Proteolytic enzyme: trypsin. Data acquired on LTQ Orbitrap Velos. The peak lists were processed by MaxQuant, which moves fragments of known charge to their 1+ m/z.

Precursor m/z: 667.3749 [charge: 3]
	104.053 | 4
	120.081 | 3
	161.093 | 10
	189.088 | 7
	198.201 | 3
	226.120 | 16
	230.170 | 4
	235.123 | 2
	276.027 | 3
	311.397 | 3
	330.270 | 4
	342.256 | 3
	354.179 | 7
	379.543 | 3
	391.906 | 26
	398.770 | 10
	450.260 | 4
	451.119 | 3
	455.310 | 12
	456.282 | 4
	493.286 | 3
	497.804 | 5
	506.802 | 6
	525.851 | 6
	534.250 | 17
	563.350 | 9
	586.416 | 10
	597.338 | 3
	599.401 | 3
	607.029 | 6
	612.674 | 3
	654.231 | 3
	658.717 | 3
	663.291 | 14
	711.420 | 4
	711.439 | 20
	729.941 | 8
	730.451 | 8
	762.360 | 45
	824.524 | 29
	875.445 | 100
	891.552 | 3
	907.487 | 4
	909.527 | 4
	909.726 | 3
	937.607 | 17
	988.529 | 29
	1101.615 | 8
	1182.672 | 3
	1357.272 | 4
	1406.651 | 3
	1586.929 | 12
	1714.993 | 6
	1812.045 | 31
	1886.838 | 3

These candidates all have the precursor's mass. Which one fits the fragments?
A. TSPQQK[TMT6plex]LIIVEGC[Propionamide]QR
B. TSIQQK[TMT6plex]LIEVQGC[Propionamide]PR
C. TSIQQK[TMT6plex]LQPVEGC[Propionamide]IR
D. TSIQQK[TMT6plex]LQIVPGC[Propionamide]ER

Answer: A, TSPQQK[TMT6plex]LIIVEGC[Propionamide]QR.

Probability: 0.99
Ion assignments: 161.093 [a2+] | 189.088 [b2+] | 226.120 [PQ internal] | 230.170 [intact tag] | 354.179 [PQQ internal] | 450.260 [b6++] | 497.804 [b7-H2O++] | 506.802 [b7++] | 534.250 [y4+] | 563.350 [b8++] | 663.291 [y5+] | 711.439 [PQQK[TMT6plex] internal] | 729.941 [y10++] | 762.360 [y6+] | 824.524 [PQQK[TMT6plex]L internal] | 875.445 [y7+] | 937.607 [PQQK[TMT6plex]LI internal] | 988.529 [y8+] | 1101.615 [y9+] | 1586.929 [y11+] | 1714.993 [y12+] | 1812.045 [y13+]